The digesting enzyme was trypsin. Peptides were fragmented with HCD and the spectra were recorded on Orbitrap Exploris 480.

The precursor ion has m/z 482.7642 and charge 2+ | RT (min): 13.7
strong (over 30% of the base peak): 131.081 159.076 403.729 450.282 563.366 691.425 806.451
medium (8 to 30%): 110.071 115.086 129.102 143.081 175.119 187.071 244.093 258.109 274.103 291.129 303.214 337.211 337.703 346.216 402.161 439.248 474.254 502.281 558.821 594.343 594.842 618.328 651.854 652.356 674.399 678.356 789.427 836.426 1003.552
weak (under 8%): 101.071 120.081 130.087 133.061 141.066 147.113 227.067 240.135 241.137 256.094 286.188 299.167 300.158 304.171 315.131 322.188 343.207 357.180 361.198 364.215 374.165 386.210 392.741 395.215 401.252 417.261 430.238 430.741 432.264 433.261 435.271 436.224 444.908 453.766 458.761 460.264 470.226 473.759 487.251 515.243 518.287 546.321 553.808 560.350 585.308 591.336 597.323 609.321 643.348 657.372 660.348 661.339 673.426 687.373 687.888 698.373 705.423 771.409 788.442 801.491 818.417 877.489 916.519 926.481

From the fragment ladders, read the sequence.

The precursor m/z of 482.7642 at charge 2+ translates to a neutral mass of 963.514 Da.

For the y series, read from the C-terminus and start from water plus a proton (19.018):
y1 147.113: +128.095 = K
y2 303.214: +156.101 = R
y3 450.282: +147.068 = F
y4 563.366: +113.084 = L/I
y5 691.425: +128.059 = Q
y6 806.451: +115.026 = D
y7 877.489: +71.038 = A
Intact peptide (MH+) less the final y ion: 87.03 = S

Reading the b ions from the N-terminus, with a proton (1.007) as the start:
b2 159.076: +158.069 = maybe A + S, or G + T; order not shown
b3 274.103: +115.027 = D
b4 402.161: +128.058 = Q
b5 515.243: +113.082 = L/I
b7 818.417: +303.174 = maybe F + R; order not shown
Subtract the last b ion from the whole peptide (MH+, less water): 128.09 = K

The spectrum matches SADQLFRK, whose calculated mass is 963.514 Da. Note that the steps do not separate L from I.

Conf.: 99%
Peak identities:
  147.11 y1
  303.21 y2
  450.28 y3
  563.37 y4
  691.43 y5
  346.22 y5++
  806.45 y6
  403.73 y6++
  877.49 y7
  439.25 y7++
  159.08 b2
  274.10 b3
  402.16 b4
  515.24 b5
  818.42 b7
  129.10 y1-H2O
  130.09 y1-NH3
  286.19 y2-NH3
  674.40 y5-NH3
  337.70 y5-NH3++
  788.44 y6-H2O
  789.43 y6-NH3
  395.22 y6-NH3++
  430.24 y7-H2O++
  141.07 b2-H2O
  256.09 b3-H2O
  131.08 a2
  374.17 a4
  487.25 a5
  473.76 prec-H2O++
  474.25 prec-NH3++
  187.07 int. AD
  244.09 int. DQ
  315.13 int. ADQ
  417.26 int. LFR
  101.07 Q immonium
  120.08 F immonium
Probable second peptide in the scan: AADALSDQLKKER, charge 3, m/z 482.26; its peaks: b2 143.08, y1 175.12, b3 258.11, y4 560.35, y6 801.49, y7 916.52, y8 1003.55